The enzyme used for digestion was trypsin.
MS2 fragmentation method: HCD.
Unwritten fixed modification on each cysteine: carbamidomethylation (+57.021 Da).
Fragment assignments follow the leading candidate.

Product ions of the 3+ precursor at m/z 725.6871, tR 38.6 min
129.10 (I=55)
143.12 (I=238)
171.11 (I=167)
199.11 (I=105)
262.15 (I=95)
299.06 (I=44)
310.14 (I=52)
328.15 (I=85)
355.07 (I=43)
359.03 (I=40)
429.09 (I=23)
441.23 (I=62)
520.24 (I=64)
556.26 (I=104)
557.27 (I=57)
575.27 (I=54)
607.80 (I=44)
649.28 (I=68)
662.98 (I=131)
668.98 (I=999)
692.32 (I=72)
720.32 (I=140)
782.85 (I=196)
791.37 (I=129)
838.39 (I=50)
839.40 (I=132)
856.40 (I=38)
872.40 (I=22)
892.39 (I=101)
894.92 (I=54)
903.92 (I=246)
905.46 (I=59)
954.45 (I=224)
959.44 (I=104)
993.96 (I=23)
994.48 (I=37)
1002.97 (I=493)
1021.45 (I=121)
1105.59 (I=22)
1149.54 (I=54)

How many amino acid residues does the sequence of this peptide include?
21 residues.

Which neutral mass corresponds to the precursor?
Computed: 2174.039 Da. Method: (m/z − 1.00728) × 3.

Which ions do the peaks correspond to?
y(2) 262.15
y(4) 520.24
y(5) 649.28
y(6) 720.32
y(8) 892.39
y(9) 1021.45
y(10) 1149.54
y(10)^2 575.27
y(15)^2 782.85
y(16)^2 839.40
y(17)^2 903.92
y(18)^2 954.45
y(19)^2 1002.97
y(19)^3 668.98
b(2) 171.11
y(17)-H2O^2 894.92
y(19)-H2O^2 993.96
a(2) 143.12
int(PT) 199.11
int(PTE-H2O) 310.14
int(PTE) 328.15
int(PTEL) 441.23
int(PTELD) 556.26

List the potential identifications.
1) AVPTELDGGSVKETAAEEESR: 0.99